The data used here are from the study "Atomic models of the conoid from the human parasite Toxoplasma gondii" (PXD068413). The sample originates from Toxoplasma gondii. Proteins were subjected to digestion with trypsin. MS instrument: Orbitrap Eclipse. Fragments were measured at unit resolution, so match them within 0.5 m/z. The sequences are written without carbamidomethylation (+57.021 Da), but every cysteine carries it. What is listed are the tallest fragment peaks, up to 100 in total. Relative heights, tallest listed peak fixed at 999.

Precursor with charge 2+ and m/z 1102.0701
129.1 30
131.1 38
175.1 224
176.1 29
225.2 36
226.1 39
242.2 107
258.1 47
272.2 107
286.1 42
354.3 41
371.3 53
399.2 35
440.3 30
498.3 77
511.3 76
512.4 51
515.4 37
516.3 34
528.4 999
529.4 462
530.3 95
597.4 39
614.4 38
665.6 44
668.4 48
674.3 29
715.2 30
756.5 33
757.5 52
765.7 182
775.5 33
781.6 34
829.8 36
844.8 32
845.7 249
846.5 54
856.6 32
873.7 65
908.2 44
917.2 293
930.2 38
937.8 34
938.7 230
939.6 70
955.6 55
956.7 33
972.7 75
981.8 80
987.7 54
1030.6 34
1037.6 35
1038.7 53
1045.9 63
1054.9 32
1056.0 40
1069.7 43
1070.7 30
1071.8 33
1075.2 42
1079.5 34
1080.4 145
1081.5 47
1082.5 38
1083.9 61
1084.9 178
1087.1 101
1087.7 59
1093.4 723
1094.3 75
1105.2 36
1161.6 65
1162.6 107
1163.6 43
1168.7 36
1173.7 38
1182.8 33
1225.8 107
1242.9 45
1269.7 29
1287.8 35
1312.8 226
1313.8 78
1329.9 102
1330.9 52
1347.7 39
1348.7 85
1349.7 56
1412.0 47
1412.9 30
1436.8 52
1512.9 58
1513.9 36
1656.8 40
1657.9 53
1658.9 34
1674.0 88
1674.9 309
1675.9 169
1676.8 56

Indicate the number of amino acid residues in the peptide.
Residues: 22.

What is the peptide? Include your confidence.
{"LQESSETVSGGGVSSLAVSRPR": "confident, 99%"}

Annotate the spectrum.
| m/z | ion |
|---|---|
| 175.1 | y1 |
| 272.2 | y2 |
| 515.4 | y4 |
| 614.4 | y5 |
| 1071.8 | y10 |
| 1329.9 | y14 |
| 765.7 | y16 2+ |
| 917.2 | y19 2+ |
| 981.8 | y20 2+ |
| 242.2 | b2 |
| 371.3 | b3 |
| 674.3 | b6 |
| 775.5 | b7 |
| 498.3 | y4-NH3 |
| 597.4 | y5-NH3 |
| 668.4 | y6-NH3 |
| 781.6 | y7-NH3 |
| 955.6 | y9-NH3 |
| 1168.7 | y12-NH3 |
| 1225.8 | y13-NH3 |
| 1312.8 | y14-NH3 |
| 1512.9 | y16-NH3 |
| 225.2 | b2-NH3 |
| 354.3 | b3-NH3 |
| 440.3 | b4-H2O |
| 528.4 | b5-NH3 |
| 757.5 | b7-H2O |
| 856.6 | b8-H2O |
| 1093.4 | p-H2O 2+ |
| 529.4 | b5-NH3 iso1 |
| 956.7 | y9-NH3 iso1 |
| 1313.8 | y14-NH3 iso1 |
| 1330.9 | y14 iso1 |
| 1513.9 | y16-NH3 iso1 |

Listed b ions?
b2, b3, b6 and b7.

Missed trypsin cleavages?
None present.

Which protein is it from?
NUP210 Ig-like domain-containing protein (TGME49_297745, S8GJZ6), residues 416 to 437.

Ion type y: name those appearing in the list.
y1, y2, y4, y5, y10, y14, y16, y19 and y20.